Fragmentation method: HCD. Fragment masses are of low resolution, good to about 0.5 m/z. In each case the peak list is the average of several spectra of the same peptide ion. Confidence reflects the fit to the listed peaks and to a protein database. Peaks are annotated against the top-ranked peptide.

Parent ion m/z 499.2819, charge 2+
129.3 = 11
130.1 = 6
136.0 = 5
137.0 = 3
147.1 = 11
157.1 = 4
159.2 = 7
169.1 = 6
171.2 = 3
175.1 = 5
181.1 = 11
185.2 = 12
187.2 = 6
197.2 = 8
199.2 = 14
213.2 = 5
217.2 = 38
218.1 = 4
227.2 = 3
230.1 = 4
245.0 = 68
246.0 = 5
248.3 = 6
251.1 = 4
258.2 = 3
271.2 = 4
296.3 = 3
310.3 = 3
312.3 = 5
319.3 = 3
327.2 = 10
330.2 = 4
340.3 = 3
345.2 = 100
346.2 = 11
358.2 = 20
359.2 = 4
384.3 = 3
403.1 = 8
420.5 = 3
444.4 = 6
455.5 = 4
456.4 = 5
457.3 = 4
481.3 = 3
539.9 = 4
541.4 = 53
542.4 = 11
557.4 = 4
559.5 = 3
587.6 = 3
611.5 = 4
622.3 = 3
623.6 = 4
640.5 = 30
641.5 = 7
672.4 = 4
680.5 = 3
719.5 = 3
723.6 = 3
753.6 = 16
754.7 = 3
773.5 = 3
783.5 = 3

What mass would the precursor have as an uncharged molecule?
996.549 Da. Working: subtract the proton mass 1.00728 from the m/z, then multiply by 2.

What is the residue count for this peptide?
Residue count: 9.

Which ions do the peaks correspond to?
147.1 (y1), 248.3 (y2), 345.2 (y3), 444.4 (y4), 541.4 (y5), 640.5 (y6), 753.6 (y7), 245.0 (b2), 358.2 (b3), 457.3 (b4), 129.3 (y1-H2O), 327.2 (y3-H2O), 227.2 (b2-H2O), 340.3 (b3-H2O), 217.2 (a2), 330.2 (a3), 359.2 (b3+i), 542.4 (y5+i), 641.5 (y6+i), 754.7 (y7+i)

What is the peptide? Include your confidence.
DEIVPVPTK
Estimated probability: 99%

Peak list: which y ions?
y1, y2, y3, y4, y5, y6 and y7.

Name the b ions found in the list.
b2, b3 and b4.

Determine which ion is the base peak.
It is y3 at m/z 345.2: the last 3 residues (PTK), charge 1+.